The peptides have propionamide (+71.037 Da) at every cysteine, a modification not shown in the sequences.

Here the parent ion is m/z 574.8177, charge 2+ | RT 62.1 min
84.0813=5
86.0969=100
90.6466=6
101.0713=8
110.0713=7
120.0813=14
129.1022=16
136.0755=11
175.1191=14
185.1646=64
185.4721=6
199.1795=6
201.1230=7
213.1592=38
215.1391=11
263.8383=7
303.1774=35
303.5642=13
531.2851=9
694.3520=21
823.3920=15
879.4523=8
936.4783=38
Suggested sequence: VILEYLDQR
ID confidence: 99%
Elemental formula: C52H85N13O16 | Theoretical neutral mass: 1147.6237 Da | Precursor mass error: -2.5 ppm | Matched intensity: 77% | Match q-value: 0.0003 | From protein: Choline transporter-like protein 2 (SLC44A2, A5D7H3) | Measured neutral mass: 1147.621 Da | Order not shown by the fragments: V1-I2, L6-D7
Ion assignments:
* 86.0969 = immonium L/I
* 101.0713 = immonium Q
* 136.0755 = immonium Y
* 175.1191 = y(1)
* 185.1646 = a(2)
* 213.1592 = b(2)
* 303.1774 = y(2)
* 531.2851 = y(4)
* 694.3520 = y(5)
* 823.3920 = y(6)
* 936.4783 = y(7)

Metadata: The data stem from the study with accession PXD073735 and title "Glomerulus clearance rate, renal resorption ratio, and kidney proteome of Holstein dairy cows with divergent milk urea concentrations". Organism: Bos taurus. Experimental condition: strain: German Holstein; material: kidney cortex and medulla; medium: total mixed ration, 15% crude protein. Protease: trypsin. The measurements were made on Q Exactive HF.